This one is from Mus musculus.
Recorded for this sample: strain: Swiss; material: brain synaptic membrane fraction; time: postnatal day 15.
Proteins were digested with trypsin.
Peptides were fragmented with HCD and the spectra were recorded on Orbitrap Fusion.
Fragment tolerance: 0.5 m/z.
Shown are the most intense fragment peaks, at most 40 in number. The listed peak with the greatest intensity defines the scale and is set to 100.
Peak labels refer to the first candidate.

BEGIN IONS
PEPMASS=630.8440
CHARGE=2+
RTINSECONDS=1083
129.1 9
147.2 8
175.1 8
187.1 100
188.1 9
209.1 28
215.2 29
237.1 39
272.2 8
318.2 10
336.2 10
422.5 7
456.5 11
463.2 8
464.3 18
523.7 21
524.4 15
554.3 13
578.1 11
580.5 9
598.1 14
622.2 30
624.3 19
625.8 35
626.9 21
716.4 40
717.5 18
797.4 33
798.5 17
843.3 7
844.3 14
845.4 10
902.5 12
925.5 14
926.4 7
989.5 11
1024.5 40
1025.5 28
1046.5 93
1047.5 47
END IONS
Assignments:
147.2	y1
463.2	y4
716.4	y7
902.5	y9
989.5	y10
1046.5	y11
523.7	y11(2+)
580.5	y12(2+)
215.2	b2
272.2	b3
129.1	y1-H2O
624.3	b7-H2O
187.1	a2
622.2	precursor-H2O(2+)
717.5	y7+i
1047.5	y11+i
Likeliest peptide: TIGSGEPGVSTKK (confident)
Modified residues: none
Formula: C53H93N15O20
Calculated monoisotopic mass: 1259.6721 Da
Mass error: +1.0 ppm
Explained intensity: 53%
Backbone bonds with an ion: 7 of 12
Taxon: Mus musculus